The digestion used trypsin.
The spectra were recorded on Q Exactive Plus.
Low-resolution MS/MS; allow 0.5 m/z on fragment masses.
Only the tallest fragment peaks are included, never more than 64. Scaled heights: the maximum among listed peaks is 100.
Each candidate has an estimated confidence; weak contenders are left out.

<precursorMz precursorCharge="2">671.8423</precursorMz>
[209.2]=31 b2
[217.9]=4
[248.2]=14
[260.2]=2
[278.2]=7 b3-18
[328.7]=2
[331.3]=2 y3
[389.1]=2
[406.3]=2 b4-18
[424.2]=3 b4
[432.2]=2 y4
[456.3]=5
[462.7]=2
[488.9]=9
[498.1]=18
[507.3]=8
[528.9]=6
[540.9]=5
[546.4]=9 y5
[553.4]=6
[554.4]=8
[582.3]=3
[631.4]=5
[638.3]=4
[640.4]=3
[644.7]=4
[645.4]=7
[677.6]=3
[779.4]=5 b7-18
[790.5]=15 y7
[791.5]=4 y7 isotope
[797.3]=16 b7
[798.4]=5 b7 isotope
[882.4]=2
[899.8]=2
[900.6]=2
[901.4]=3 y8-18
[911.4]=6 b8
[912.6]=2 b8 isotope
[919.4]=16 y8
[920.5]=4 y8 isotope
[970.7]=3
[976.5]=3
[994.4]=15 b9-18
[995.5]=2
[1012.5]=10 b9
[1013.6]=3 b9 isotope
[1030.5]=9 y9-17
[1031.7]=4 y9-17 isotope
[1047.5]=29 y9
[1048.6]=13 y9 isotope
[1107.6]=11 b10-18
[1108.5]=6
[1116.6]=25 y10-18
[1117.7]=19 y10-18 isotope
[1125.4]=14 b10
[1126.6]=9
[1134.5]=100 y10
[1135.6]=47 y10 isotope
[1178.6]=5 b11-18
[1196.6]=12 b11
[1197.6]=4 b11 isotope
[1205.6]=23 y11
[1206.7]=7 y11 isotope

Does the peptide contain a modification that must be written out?
Nope.

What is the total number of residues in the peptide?
Number of residues: 12.

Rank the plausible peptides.
HASQELMNTIAK
Confidence in the match: near certain, 99%

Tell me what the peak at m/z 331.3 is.
You are looking at y3 at m/z 331.3, which corresponds to the last 3 residues (IAK), charge 1+.